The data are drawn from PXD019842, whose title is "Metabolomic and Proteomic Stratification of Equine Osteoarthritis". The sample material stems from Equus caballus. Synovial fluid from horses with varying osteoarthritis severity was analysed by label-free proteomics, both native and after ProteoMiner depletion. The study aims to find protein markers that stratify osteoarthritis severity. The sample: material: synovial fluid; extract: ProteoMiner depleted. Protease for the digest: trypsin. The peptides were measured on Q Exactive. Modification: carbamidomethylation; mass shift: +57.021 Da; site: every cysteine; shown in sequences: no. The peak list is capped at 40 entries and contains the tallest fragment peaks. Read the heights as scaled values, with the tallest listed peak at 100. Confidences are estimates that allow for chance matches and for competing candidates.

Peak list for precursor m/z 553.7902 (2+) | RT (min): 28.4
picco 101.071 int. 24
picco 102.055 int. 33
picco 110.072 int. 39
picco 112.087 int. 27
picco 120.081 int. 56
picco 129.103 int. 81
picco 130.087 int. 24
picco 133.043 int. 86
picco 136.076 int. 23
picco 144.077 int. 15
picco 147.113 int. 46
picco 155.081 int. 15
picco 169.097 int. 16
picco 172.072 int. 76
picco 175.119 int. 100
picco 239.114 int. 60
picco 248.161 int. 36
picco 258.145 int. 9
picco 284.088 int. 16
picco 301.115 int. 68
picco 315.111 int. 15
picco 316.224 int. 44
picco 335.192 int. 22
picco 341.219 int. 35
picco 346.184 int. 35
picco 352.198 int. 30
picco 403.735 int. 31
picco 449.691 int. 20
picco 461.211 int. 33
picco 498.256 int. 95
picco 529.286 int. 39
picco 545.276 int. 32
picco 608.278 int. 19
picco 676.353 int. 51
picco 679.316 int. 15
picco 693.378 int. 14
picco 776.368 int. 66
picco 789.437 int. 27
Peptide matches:
1. NGEIFSQRR - almost certain
Elemental formula: C46H75N17O15
Theoretical neutral mass: 1105.5629 Da
Error: +2.7 ppm
Bonds covered: 4 of 8
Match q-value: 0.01
From protein: Complement component 4 binding protein alpha (C4BPA, A0A3Q2HVB6)
Precursor neutral mass: 1105.566 Da
Residues the ladder does not order: N1-G2, F5-R8
Interpreted peaks:
* 101.071 = imm Q
* 102.055 = imm E
* 112.087 = imm R-NH3
* 120.081 = imm F
* 144.077 = a2
* 172.072 = b2
* 175.119 = y1
* 284.088 = b3-NH3
* 301.115 = b3
* 403.735 = y6 2+
* 529.286 = y4-NH3
* 545.276 = precursor-NH3 2+
* 676.353 = y5-NH3
* 693.378 = y5
* 789.437 = y6-NH3